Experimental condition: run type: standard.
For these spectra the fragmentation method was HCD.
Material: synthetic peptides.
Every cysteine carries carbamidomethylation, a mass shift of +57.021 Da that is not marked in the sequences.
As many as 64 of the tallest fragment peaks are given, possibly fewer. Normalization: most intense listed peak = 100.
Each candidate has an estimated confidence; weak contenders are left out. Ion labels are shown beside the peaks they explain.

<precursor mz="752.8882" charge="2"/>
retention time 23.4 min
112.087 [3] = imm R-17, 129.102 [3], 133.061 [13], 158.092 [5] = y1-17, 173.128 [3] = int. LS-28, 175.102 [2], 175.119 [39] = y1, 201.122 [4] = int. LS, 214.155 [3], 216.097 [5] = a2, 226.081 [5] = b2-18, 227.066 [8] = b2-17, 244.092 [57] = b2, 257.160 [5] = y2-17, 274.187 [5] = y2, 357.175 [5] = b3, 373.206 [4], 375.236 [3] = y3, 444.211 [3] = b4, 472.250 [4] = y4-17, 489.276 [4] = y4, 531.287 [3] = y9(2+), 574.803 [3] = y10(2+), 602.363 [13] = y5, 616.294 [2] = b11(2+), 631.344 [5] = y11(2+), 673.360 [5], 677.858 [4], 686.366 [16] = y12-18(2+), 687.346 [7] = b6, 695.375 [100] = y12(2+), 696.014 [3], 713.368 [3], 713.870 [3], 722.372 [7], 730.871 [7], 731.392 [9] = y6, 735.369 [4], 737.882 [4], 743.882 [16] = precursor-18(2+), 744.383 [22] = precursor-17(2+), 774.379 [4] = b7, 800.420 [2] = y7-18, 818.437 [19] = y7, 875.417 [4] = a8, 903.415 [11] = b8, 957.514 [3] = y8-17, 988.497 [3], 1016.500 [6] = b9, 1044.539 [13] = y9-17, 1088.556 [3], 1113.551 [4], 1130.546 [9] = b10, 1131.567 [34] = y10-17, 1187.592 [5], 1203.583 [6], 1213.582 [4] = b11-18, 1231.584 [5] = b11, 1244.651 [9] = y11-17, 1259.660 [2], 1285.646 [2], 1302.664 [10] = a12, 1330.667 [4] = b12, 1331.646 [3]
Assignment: DQLSSRSELNTVR (99%)
Mods: none
Chemical formula: C60H105N21O24
Theoretical neutral mass: 1503.7641 Da
Precursor error: -1.5 ppm
Intensity explained: 84%
Backbone bonds with an ion: 11 of 12
Measured neutral mass: 1503.762 Da
Order taken from the database: S5-R6